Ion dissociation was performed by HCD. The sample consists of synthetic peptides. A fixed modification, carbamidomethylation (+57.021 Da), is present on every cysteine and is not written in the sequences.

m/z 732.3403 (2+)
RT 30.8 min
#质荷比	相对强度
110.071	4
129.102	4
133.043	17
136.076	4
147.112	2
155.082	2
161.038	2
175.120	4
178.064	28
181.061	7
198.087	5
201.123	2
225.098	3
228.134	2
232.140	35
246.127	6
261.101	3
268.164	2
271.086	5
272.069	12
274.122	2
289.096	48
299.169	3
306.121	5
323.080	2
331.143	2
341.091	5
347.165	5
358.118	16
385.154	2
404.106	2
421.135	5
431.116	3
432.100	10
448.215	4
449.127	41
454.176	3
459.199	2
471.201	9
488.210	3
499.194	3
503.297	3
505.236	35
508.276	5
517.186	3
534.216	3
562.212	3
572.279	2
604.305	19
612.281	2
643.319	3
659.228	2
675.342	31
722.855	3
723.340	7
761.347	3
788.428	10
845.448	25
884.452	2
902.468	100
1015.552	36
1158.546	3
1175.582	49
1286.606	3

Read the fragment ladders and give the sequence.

A precursor at m/z 732.3403 with charge 2+ means a neutral mass of 1462.666 Da.

y series from the C-terminal end, starting value H2O + H+ (19.018):
y1 175.120: +156.102 = R
y2 232.140: +57.020 = G
y3 347.165: +115.025 = D
y4 448.215: +101.050 = T
y5 505.236: +57.021 = G
y6 604.305: +99.069 = V
y7 675.342: +71.037 = A
y8 788.428: +113.086 = L/I
y9 845.448: +57.020 = G
y10 902.468: +57.020 = G
y11 1015.552: +113.084 = L/I
y12 1175.582: +160.030 = C(+57.02)
Gap between the last y ion and the whole peptide (MH+): 288.09 = possibly C(+57.02) + Q (order not shown)

Reading the b ions from the N-terminus, with a proton (1.007) as the start:
b2 289.096: +288.089 = possibly C(+57.02) + Q (order not shown)
b3 449.127: +160.031 = C(+57.02)
b4 562.212: +113.085 = L/I

From these steps alone: [gap 288.089]CLGGLAVGTDGR. L = Leu or Ile.

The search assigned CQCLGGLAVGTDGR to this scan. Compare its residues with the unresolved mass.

- C[Carbamidomethyl]Q: calculated 288.089, observed 288.089
Calculated mass 1462.666 Da; observed 1462.666 Da.

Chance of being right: 0.99
Peaks accounted for:
133.04 a1
175.12 y1
228.13 int(LGG)
232.14 y2
246.13 int(CL-CO)
261.10 a2
271.09 b2-H2O
272.07 b2-NH3
274.12 int(CL)
289.10 b2
299.17 int(GGLA)
331.14 int(CLG)
347.17 y3
421.14 a3
431.12 b3-H2O
432.10 b3-NH3
448.22 y4
449.13 b3
459.20 int(QCLG)
488.21 y5-NH3
505.24 y5
508.28 y11²⁺
534.22 a4
562.21 b4
604.31 y6
643.32 y13-H2O²⁺
659.23 b6-NH3
675.34 y7
723.34 prec-H2O²⁺
788.43 y8
845.45 y9
884.45 y10-H2O
902.47 y10
1015.55 y11
1158.55 y12-NH3
1175.58 y12
1286.61 y13-NH3